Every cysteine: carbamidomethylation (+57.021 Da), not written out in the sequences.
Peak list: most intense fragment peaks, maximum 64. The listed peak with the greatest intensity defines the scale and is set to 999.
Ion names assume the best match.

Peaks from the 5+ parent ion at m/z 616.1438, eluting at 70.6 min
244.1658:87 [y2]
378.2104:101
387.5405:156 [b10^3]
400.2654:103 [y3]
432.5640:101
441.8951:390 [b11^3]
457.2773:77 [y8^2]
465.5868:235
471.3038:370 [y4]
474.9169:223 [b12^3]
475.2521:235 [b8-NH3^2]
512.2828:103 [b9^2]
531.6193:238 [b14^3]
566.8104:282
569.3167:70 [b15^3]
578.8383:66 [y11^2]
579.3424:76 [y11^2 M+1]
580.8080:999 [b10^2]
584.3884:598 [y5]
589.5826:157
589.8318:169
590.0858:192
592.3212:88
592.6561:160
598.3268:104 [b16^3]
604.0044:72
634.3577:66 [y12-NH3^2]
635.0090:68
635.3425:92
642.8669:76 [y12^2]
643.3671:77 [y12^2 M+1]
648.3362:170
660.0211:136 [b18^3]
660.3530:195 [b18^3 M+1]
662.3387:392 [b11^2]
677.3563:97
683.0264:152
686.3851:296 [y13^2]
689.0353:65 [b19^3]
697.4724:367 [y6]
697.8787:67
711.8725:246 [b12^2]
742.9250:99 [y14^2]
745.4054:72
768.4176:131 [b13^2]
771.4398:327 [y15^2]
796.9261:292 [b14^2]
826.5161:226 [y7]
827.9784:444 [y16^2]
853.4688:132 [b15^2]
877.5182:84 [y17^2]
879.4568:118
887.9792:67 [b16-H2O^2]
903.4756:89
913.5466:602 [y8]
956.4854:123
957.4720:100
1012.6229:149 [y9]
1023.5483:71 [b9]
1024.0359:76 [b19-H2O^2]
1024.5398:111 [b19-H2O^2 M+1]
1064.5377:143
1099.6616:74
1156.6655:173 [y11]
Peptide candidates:
1) HNIGQRIFGHYVLGLSQGSVSEILARPK [0.99]
Calculated monoisotopic mass: 3075.6730 Da
Precursor error: +3.1 ppm
Explained intensity: 75%
Bonds covered: 18 of 27
Protein match: Homeobox protein cut-like 1 (CUX1, P39880)
Protein positions: 567-594
Neutral mass: 3075.683 Da
Residues whose order the peaks leave open: H1-G9, P27-K28

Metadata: The sample was sourced from Homo sapiens. The sample: strain: U2OS; treatment: hydroxyurea; time: 24 h; extract: His10-SUMO-2 conjugate purification (denaturing). Peptides were produced with trypsin as the protease. Fragmentation: HCD.